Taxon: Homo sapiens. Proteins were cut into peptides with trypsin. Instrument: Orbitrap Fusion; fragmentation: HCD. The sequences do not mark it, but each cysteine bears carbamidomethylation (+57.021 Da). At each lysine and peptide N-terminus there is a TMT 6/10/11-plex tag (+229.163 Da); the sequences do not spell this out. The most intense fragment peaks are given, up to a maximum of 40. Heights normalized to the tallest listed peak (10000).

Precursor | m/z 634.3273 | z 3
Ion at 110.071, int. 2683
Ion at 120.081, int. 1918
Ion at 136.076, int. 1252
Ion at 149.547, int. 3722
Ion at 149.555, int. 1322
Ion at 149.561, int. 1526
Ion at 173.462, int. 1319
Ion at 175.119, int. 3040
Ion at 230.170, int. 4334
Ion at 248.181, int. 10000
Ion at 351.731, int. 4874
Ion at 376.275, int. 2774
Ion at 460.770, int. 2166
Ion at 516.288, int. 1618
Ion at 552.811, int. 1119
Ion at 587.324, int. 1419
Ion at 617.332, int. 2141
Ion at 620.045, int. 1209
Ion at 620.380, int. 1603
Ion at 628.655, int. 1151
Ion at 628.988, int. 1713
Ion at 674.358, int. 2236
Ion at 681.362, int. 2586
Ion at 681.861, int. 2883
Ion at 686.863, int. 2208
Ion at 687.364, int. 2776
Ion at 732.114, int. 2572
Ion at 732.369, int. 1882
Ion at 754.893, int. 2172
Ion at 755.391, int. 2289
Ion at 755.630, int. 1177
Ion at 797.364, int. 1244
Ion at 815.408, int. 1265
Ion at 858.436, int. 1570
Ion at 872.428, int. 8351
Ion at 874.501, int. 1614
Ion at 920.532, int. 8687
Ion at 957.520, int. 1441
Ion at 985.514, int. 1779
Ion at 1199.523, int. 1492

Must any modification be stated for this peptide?
No reportable modification.

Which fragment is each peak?
y1: 175.119
y6: 797.364
y9: 1199.523
b2 2+: 351.731
b5 2+: 552.811
b6 2+: 617.332
b7 2+: 681.362
b8 2+: 754.893
precursor-NH3 3+: 628.655
F immonium: 120.081
tag ion: 230.170
precursor-NH3 3+ isotope: 628.988
b7 2+ isotope: 681.861
b8 2+ isotope: 755.391

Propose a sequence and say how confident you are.
KDLCEEQFMSR [confident, 99%]